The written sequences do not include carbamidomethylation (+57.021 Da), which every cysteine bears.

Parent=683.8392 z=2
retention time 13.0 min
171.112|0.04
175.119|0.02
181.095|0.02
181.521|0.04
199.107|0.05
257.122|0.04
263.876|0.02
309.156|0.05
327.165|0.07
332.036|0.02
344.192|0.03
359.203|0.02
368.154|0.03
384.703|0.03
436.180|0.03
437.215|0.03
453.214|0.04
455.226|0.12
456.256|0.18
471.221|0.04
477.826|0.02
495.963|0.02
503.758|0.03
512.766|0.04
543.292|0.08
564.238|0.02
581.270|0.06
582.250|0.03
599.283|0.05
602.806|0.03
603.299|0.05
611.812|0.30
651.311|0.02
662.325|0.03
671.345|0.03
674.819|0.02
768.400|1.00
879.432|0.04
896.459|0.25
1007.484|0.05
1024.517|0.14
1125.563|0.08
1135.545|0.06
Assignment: GSPTQQPQSPPSR - 99%
Chemical formula: C56H91N19O21
Mass error: +0.1 ppm
Explained intensity: 88%
Backbone bonds with an ion: 10 of 12
Protein match: Uncharacterized protein (TGME49_294970, A0A125YSB8)
Organism: Toxoplasma gondii
Measured neutral mass: 1365.664 Da
Assigned peaks: y1 = 175.119, y3 = 359.203, y4 = 456.256, y5 = 543.292, y6 = 671.345, y7 = 768.400, y7^2+ = 384.703, y8 = 896.459, y9 = 1024.517, y9^2+ = 512.766, y10 = 1125.563, y11^2+ = 611.812, b5 = 471.221, b6 = 599.283, y8-NH3 = 879.432, y9-NH3 = 1007.484, y9-H2O^2+ = 503.758, y11-H2O^2+ = 602.806, y11-NH3^2+ = 603.299, b5-H2O = 453.214, b6-H2O = 581.270, b6-NH3 = 582.250, int PT-CO = 171.112, int PT-H2O = 181.095, int PT = 199.107, int QQ = 257.122, int PTQ-H2O = 309.156, int PTQ = 327.165, int PTQQ = 455.226

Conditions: The origin of the sample is Toxoplasma gondii ME49. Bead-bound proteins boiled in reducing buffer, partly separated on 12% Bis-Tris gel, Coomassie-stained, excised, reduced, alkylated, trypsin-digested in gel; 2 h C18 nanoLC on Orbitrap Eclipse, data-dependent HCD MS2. Conditions of this sample: strain: ME49; extract: in-gel tryptic digest. Proteins were subjected to digestion with trypsin. Tandem mass spectra were obtained on Orbitrap Eclipse.